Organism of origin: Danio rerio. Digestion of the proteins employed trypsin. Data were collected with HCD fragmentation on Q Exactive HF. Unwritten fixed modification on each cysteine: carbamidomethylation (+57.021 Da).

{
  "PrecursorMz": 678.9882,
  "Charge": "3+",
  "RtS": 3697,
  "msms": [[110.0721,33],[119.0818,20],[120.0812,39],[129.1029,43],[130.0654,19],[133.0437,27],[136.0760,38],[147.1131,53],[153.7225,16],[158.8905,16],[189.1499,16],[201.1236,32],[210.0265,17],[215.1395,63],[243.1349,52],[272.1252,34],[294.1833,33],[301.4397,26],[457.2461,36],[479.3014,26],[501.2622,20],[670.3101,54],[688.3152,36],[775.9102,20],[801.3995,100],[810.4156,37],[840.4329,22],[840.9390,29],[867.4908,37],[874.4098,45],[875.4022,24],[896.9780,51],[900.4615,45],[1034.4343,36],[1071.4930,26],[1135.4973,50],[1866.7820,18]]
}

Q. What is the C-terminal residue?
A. Lysine, symbol K.

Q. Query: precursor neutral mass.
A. 2033.943 Da, which is the difference m/z − 1.00728 multiplied by 3.

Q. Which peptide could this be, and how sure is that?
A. KEDDISIVTCGM[Oxidation]NVYFK (0.99)

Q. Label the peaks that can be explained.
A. 147.11 = y1, 294.18 = y2, 457.25 = y3, 874.41 = y7, 1034.43 = y8, 1135.50 = y9, 688.32 = b6, 801.40 = b7, 900.46 = b8, 501.26 = b9++, 129.10 = y1-H2O, 810.42 = y7-CH4SO, 1071.49 = y9-CH4SO, 670.31 = b6-H2O, 201.12 = internal IS, 120.08 = imm(F), 133.04 = imm(C(cam)), 136.08 = imm(Y)

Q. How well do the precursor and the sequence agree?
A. Error -0.5 ppm vs. calculated m/z 678.9885.

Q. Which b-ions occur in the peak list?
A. b6, b7, b8 and b9.

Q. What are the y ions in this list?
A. y1, y2, y3, y7, y8 and y9.

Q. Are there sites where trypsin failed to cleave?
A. 1 altogether: after K1.